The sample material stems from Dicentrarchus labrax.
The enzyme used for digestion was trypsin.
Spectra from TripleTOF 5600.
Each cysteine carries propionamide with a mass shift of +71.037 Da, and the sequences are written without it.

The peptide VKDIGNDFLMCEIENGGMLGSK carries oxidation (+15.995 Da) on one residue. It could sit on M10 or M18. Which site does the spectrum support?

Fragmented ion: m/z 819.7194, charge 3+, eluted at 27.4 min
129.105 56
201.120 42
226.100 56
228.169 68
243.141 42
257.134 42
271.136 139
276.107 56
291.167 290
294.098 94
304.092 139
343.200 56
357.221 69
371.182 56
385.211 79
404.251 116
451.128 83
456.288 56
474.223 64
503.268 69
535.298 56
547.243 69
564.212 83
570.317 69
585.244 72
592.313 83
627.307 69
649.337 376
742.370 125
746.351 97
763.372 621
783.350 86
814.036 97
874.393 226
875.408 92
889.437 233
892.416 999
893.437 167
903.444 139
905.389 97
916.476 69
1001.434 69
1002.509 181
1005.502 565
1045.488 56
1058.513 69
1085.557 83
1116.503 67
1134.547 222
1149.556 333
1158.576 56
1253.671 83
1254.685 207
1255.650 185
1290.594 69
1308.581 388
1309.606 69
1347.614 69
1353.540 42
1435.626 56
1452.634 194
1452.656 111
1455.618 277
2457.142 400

The assignment to M10 agrees with y8 at 763.372, y9 at 892.416 and y10 at 1005.502, while the assignment to M18 does not. The modification is on M10: VKDIGNDFLM[Oxidation]CEIENGGMLGSK.

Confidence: 0.99
Peak assignments: 228.169 -> b2 | 291.167 -> y3 | 343.200 -> b3 | 404.251 -> y4 | 451.128 -> internal M[Oxidation]CE | 456.288 -> b4 | 535.298 -> y5 | 564.212 -> internal LM[Oxidation]CE | 592.313 -> y6 | 649.337 -> y7 | 742.370 -> b7 | 746.351 -> y8-NH3 | 763.372 -> y8 | 814.036 -> precursor-NH3³⁺ | 874.393 -> y9-H2O | 875.408 -> y9-NH3 | 889.437 -> b8 | 892.416 -> y9 | 1001.434 -> y18²⁺ | 1002.509 -> b9 | 1005.502 -> y10 | 1085.557 -> b10-CH4SO | 1134.547 -> y11 | 1149.556 -> b10 | 1290.594 -> y12-H2O | 1308.581 -> y12 | 1435.626 -> b12-NH3 | 1452.656 -> b12 | 1455.618 -> y13 | 2457.142 -> precursor